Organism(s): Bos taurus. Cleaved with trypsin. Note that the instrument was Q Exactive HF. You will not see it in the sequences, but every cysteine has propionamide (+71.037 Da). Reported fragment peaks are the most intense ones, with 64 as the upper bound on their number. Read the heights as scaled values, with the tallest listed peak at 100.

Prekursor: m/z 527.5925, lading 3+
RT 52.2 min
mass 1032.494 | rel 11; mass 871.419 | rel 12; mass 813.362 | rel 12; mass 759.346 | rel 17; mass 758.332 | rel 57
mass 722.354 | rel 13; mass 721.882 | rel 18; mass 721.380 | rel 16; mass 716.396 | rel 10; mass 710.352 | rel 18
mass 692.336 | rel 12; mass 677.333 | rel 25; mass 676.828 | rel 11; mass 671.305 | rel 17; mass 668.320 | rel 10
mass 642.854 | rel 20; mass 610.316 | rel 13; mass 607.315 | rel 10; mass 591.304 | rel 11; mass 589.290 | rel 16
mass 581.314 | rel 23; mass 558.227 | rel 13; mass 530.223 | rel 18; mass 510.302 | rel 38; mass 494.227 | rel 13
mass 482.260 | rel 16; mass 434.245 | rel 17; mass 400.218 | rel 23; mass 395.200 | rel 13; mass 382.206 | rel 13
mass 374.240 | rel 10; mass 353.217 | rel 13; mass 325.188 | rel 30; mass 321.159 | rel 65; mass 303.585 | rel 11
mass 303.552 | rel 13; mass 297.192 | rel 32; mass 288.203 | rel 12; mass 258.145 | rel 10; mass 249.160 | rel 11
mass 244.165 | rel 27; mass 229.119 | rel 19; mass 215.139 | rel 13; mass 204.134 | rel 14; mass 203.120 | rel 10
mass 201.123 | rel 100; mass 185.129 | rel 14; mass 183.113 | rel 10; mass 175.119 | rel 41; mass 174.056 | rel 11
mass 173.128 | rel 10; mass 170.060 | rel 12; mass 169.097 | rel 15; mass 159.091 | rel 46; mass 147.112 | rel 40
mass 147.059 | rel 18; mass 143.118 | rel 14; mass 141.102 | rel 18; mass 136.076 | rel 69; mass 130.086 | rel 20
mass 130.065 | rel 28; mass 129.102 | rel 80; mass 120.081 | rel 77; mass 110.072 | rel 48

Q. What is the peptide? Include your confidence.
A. DIEREDIEFICK (almost certain, 99%)

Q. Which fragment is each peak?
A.
a2	201.123
y1-H2O	129.102
immonium F	120.081
y2	321.159
b6	758.332
y1	147.112
y4	581.314
y1-NH3	130.086
b2	229.119
y5	710.352
int(ERED)	530.223
y3	434.245
b7	871.419
y5-H2O	692.336
y10 2+	676.828
y10-NH3 2+	668.320